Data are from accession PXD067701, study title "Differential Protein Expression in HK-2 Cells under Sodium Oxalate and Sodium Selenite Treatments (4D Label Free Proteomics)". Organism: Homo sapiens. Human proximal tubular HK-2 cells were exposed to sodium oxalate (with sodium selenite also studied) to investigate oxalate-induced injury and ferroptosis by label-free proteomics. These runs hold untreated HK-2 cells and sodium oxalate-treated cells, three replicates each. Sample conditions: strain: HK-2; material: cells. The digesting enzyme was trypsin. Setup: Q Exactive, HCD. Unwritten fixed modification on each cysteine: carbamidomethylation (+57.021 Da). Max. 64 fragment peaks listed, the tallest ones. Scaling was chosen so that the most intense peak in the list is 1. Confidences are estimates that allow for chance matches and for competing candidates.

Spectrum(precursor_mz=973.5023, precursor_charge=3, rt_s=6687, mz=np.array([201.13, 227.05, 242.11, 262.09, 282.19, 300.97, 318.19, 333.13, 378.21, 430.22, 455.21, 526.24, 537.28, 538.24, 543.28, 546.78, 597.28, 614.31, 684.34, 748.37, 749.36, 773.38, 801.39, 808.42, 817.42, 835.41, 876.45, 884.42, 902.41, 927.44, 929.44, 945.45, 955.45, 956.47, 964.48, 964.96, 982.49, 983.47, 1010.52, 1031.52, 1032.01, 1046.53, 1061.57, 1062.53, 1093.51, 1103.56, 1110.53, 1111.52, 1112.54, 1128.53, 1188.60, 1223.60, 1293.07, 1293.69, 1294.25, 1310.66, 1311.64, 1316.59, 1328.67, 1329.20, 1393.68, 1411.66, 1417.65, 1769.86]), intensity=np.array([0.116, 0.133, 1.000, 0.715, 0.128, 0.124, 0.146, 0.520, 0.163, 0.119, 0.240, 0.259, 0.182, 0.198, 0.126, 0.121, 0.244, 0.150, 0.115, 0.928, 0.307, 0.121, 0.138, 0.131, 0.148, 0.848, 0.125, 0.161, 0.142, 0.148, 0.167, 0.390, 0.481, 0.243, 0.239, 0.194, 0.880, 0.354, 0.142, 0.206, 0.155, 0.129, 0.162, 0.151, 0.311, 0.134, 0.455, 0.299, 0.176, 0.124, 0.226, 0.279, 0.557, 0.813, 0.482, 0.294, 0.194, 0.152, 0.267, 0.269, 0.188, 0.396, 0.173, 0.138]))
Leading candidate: TCAPLAVLQ(+0.98)GHSASITSLQFSPLCSGSK
Assignment confidence: tentative, 50%
Other candidates: TCAPLAVLQGHSASITSLQ(+0.98)FSPLCSGSK (doubtful, 15%); TCAPLAVLQGHSASITSLQFSPLCSGSK with an M+1 precursor (doubtful, 5%)
Fragment assignments (first sequence):
internal SI: 201.13
b2: 262.09
internal APL: 282.19
b3: 333.13
y4: 378.21
y5: 538.24
b6: 614.31
y7: 748.37
y8: 835.41
y17-H2O++: 876.45
y18-NH3++: 945.45
y9-H2O: 964.48
y9: 982.49
y10-NH3: 1093.51
y21++: 1103.56
y10: 1110.53
y23++: 1188.60
y11: 1223.60
y25++: 1293.69
y12: 1310.66
y26++: 1329.20
y13-H2O: 1393.68
y17: 1769.86